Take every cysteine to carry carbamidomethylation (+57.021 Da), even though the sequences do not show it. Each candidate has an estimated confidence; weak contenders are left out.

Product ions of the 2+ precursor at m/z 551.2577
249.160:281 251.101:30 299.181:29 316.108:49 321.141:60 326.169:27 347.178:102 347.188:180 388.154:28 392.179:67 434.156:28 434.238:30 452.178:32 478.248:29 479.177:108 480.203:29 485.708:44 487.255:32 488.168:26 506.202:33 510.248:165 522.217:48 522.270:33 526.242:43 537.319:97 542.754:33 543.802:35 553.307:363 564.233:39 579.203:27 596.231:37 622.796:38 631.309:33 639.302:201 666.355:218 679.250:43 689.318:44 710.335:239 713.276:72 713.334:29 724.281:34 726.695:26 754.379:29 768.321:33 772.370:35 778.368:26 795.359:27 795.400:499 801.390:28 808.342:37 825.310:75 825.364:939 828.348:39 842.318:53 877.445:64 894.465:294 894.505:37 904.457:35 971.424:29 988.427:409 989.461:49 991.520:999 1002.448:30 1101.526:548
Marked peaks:
249.160,a2
347.188,y3
392.179,b3
479.177,int(YDAE)
485.708,y8-H2O^2
510.248,y4
542.754,p-NH3^2
639.302,y5
710.335,y6
808.342,b7-H2O
825.364,y7
988.427,y8
Best match: IYDAEYAEK, probability 0.99
Mods: none
Calculated monoisotopic mass: 1100.5026 Da
Precursor mass error: -1.6 ppm
Intensity explained: 36%
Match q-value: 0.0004
Protein: Isocitrate dehydrogenase [NADP] (CCNA_02607, A0A0H3C9I5)
Termini: one end was not made by the enzyme

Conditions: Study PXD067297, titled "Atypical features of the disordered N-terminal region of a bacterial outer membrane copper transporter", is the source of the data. The sample material stems from Caulobacter vibrioides NA1000. Experimental condition: strain: NA1000; medium: PYE. Proteins were proteolysed with trypsin. MS/MS acquired on timsTOF Pro.